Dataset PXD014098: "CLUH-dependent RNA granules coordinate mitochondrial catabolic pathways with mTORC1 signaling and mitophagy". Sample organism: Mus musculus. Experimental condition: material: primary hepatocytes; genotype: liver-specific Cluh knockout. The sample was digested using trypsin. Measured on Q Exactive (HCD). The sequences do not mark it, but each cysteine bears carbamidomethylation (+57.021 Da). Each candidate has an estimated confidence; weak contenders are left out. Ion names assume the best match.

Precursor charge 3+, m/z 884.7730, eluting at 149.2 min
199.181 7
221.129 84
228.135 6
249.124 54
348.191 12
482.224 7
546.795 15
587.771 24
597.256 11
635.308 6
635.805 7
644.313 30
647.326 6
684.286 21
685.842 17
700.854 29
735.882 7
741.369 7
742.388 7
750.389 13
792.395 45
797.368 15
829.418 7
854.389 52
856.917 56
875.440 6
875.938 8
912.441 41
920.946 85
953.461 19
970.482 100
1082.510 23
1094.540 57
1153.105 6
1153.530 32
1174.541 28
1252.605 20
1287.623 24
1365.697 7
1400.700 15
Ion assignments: y4 = 482.224, y5 +D = 597.256, y6 +S = 684.286, y7 +I = 797.368, y8 +G = 854.389, y9 +V = 953.461, y10 +E = 1082.510, y11 +A = 1153.530, y12 +V = 1252.605, y13 +L = 1365.697, y17++ = 912.441, b7 = 742.388, b8 +S = 829.418, b11 +SEE = 1174.541, b11++ = 587.771, b12 +L = 1287.623, b12++ = 644.313, b13 +L = 1400.700, b13++ = 700.854, b14++ +V = 750.389, b12-H2O++ = 635.308, b12-NH3++ = 635.805
Putative IDs:
1. RLAENSASSEELLVAEVGISDYGDK: high, 99%
Mods: none; Chemical formula: C112H182N30O44; Intensity explained: 43%; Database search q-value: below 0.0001; Organism: Mus musculus; Precursor neutral mass: 2651.297 Da